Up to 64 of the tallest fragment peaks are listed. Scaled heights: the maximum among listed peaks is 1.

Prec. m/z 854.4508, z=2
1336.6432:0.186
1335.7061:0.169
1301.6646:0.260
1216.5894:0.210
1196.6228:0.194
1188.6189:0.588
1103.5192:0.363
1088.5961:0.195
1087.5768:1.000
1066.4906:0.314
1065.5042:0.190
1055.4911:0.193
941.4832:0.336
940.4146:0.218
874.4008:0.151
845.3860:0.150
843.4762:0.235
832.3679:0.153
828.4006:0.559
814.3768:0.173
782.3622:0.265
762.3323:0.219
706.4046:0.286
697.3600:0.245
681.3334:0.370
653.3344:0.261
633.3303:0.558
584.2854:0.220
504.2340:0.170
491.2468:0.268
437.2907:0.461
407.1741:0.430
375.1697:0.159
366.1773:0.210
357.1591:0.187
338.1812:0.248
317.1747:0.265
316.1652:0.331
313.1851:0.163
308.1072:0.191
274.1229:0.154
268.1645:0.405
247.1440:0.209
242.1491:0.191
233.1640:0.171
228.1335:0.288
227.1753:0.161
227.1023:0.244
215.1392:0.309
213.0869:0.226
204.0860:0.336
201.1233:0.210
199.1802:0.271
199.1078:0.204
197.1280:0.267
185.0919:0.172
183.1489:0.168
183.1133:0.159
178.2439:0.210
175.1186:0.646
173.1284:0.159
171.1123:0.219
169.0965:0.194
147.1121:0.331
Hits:
1. VFC(+57.02)LTPFHGLEFIK | 99%
PTMs: carbamidomethylation on C3
Calculated monoisotopic mass: 1706.8854 Da
Precursor mass error: +0.9 ppm
Bonds covered: 7 of 13
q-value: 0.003
From protein: MPN domain-containing protein (g.22232, A0A1B6G315)
Location: 356-369
Order not fixed by the main ion series: V1-F2, P6-F7, G9-I13
Annotation: 147.1121 [y1], 706.4046 [y6], 843.4762 [y7], 1087.5768 [y9], 1188.6189 [y10], 247.1440 [b2], 407.1741 [b3]

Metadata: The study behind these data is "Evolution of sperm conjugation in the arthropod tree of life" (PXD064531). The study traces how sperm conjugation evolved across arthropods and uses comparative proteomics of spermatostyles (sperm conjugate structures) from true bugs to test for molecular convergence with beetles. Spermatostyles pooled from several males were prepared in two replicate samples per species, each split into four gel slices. Conditions of this sample: organism: Cuerna striata; material: spermatostyles (pooled from several males); extract: SDS-PAGE gel slice, in-gel tryptic digest; fraction: gel slice 2. Digestion was done with trypsin. Measurements were performed with Orbitrap Fusion Lumos as the instrument.